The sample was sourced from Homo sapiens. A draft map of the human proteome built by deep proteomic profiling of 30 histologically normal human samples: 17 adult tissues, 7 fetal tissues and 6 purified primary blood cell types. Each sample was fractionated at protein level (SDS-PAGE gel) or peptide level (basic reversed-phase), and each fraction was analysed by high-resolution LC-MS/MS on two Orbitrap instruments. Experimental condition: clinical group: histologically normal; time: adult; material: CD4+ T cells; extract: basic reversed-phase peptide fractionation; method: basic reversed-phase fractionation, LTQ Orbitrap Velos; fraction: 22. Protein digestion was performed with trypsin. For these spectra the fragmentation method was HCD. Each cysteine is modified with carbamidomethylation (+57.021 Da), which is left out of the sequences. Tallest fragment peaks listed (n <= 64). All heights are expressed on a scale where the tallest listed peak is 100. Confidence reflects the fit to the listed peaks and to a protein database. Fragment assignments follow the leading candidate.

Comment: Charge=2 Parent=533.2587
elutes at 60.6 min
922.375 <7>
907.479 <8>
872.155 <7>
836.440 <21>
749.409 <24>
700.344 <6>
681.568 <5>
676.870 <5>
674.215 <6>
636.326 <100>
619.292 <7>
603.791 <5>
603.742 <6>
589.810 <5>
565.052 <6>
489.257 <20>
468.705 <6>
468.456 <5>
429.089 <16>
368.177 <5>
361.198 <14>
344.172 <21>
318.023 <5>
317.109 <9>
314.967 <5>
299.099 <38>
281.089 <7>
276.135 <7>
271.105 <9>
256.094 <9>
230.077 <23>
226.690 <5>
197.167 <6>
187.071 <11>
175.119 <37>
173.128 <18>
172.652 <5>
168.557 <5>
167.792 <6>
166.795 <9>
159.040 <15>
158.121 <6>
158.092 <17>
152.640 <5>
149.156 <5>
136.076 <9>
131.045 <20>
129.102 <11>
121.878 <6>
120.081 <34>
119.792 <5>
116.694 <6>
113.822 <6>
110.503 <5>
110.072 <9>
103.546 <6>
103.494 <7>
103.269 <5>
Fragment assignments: {"120.081": "Imm-F", "131.045": "a1", "158.092": "y1-NH3", "159.040": "b1", "175.119": "y1", "230.077": "b2", "276.135": "FQ internal", "299.099": "b3-H2O", "317.109": "b3", "344.172": "y2-NH3", "361.198": "y2", "489.257": "y3", "636.326": "y4", "749.409": "y5", "836.440": "y6", "907.479": "y7"}
Candidate peptides: {"[+43.0058]-DASIFQWR": "99%"}
Modified residues: carbamylation on the N-terminus
Elemental formula: C48H68N14O14
Theoretical neutral mass: 1064.5039 Da
Error: -1.0 ppm
Protein: Echinoderm microtubule-associated protein-like 3 (EML3, Q32P44)
Residues: 861-868
Protein's organism: Homo sapiens